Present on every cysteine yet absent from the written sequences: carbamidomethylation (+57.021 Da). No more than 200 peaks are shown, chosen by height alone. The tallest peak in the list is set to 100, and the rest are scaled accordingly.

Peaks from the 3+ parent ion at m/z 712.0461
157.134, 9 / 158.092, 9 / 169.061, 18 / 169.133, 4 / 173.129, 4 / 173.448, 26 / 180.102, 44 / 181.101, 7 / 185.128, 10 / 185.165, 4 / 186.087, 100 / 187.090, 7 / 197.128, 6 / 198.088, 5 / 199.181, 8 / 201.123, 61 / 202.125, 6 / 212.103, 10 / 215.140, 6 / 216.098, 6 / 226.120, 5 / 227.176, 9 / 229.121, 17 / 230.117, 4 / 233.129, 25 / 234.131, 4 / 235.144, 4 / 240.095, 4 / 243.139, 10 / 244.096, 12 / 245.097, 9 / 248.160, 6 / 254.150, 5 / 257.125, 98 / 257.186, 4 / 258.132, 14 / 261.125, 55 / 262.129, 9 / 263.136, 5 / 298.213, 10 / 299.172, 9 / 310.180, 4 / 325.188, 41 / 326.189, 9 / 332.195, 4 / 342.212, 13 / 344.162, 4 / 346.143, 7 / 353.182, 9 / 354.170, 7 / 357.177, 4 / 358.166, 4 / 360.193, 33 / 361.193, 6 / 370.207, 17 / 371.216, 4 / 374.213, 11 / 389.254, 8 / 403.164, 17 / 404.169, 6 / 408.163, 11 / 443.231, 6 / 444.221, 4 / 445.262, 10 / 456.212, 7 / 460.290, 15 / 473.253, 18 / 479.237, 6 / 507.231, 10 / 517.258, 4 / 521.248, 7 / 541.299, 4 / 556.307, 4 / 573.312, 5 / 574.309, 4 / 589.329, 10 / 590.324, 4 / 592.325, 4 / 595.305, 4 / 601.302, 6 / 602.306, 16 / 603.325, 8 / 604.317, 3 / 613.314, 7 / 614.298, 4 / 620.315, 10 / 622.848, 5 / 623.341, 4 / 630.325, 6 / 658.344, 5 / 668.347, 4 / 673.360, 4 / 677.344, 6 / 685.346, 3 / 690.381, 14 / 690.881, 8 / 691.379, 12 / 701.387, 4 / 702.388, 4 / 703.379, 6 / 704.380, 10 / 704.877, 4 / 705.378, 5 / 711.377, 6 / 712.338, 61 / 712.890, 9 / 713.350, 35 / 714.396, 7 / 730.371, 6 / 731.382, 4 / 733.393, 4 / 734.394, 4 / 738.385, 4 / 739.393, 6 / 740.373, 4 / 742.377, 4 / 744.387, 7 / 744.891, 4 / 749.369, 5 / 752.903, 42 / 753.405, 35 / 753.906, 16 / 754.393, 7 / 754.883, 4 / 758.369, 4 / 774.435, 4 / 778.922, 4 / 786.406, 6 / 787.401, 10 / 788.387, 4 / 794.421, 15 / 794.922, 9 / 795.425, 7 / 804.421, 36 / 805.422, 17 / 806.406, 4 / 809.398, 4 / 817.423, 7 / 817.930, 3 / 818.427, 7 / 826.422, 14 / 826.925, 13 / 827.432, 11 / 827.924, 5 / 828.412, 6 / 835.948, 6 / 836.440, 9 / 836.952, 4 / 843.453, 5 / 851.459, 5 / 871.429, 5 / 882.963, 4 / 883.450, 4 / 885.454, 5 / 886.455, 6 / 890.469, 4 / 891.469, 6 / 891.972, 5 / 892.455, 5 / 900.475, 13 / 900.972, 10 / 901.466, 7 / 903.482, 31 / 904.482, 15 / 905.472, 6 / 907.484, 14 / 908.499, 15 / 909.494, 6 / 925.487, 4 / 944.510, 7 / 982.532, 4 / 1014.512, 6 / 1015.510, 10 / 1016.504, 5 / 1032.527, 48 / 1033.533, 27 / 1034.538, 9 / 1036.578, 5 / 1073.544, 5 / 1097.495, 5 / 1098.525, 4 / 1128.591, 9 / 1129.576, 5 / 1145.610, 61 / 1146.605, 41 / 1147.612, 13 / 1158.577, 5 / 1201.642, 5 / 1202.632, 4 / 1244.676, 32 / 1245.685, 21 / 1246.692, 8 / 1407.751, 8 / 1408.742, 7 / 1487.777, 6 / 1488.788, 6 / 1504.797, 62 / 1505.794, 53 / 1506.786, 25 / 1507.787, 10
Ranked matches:
* ANAIIM(ox)PYVIEVNTEANKK - 99%
Explained intensity: 57%
Cleavages seen: 15 of 18
Source protein: Alcohol dehydrogenase, iron-dependent (adh, D5REA9)
Position in protein: 265-283
Species: Fusobacterium nucleatum
Measured neutral mass: 2133.116 Da
Residues the ladder does not order: A1-N2, N17-K19
Fragment assignments: int. AI-CO at 157.134 | a2 at 158.092 | b2-NH3 at 169.061 | int. AI at 185.128 | b2 at 186.087 | b2 isotope at 187.090 | int. NT-H2O at 198.088 | int. II-CO at 199.181 | int. NT at 216.098 | int. II at 227.176 | b3-NH3 at 240.095 | int. M(ox)P at 245.097 | b3 at 257.125 | int. IM(ox) at 261.125 | int. IM(ox) isotope at 262.129 | int. AII at 298.213 | int. NAI at 299.172 | a4 at 342.212 | b4-NH3 at 353.182 | int. PYV at 360.193 | int. PYV isotope at 361.193 | b4 at 370.207 | int. IIM(ox) at 374.213 | y3 at 389.254 | y4 at 460.290 | y10++ at 573.312 | y5 at 589.329 | y11++ at 622.848 | b6 at 630.325 | y6-NH3 at 673.360 | y6 at 690.381 | y6 isotope at 691.379 | int. PYVIEV at 701.387 | y12++ at 704.380 | y12++ isotope at 704.877 | y12++ 2nd isotope at 705.378 | y13-NH3++ at 744.387 | y13-NH3++ isotope at 744.891 | y13++ at 752.903 | y13++ isotope at 753.405 | y13++ 2nd isotope at 753.906 | y7-H2O at 786.406 | y7-NH3 at 787.401 | y14-CH4SO++ at 794.421 | y14-CH4SO++ isotope at 794.922 | y14-CH4SO++ 2nd isotope at 795.425 | y7 at 804.421 | y7 isotope at 805.422 | y14-H2O++ at 817.423 | y14-H2O++ isotope at 817.930 | y14++ at 826.422 | y14++ isotope at 826.925 | y14++ 2nd isotope at 827.432 | y15++ at 882.963 | y8-NH3 at 886.455 | y8 at 903.482 | y8 isotope at 904.482 | y9-H2O at 1014.512 | y9-NH3 at 1015.510 | y9-NH3 isotope at 1016.504 | y9 at 1032.527 | y9 isotope at 1033.533 | y9 2nd isotope at 1034.538 | y10-NH3 at 1128.591 | y10 at 1145.610 | y10 isotope at 1146.605 | y10 2nd isotope at 1147.612 | y11 at 1244.676 | y11 isotope at 1245.685 | y11 2nd isotope at 1246.692 | y12 at 1407.751 | y13-NH3 at 1487.777 | y13-NH3 isotope at 1488.788 | y13 at 1504.797 | y13 isotope at 1505.794 | y13 2nd isotope at 1506.786 | y13 3rd isotope at 1507.787

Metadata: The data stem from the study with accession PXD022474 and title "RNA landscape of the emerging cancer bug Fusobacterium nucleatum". Sample source (organism): Fusobacterium nucleatum subsp. nucleatum ATCC 23726. Sample conditions: strain: ATCC 23726. Proteolysis: trypsin. Spectra were recorded on Orbitrap Fusion using HCD fragmentation.